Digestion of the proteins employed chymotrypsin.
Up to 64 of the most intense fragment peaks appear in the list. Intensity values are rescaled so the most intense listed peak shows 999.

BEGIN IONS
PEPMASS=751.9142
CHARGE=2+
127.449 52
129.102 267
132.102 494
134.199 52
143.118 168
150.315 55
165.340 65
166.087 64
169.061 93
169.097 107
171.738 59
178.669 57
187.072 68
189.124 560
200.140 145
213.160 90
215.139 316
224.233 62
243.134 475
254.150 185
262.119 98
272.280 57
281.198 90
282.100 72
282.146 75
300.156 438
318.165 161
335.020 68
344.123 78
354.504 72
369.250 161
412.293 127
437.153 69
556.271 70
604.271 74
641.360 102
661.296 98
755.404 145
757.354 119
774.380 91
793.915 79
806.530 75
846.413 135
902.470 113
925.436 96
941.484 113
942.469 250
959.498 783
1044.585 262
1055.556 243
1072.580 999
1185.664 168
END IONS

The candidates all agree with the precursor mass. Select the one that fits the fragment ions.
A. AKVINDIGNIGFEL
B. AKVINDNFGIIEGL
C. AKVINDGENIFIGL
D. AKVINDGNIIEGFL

Answer: B (AKVINDNFGIIEGL). A count of matched b and y ions gives 4 for A, 11 for B, 6 for C and 4 for D.

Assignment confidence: high, 99%
Marked peaks: 132.102 -> y1, 169.061 -> internal-EG-H2O, 187.072 -> internal-EG, 189.124 -> y2, 200.140 -> b2, 213.160 -> internal-VI, 215.139 -> internal-IE-CO, 243.134 -> internal-IE, 262.119 -> internal-NF, 281.198 -> b3-H2O, 300.156 -> y3-H2O, 318.165 -> y3, 344.123 -> internal-NDN, 412.293 -> b4, 641.360 -> b6, 755.404 -> b7, 902.470 -> b8, 941.484 -> b9-H2O, 942.469 -> b9-NH3, 959.498 -> b9, 1044.585 -> a10, 1055.556 -> b10-NH3, 1072.580 -> b10, 1185.664 -> b11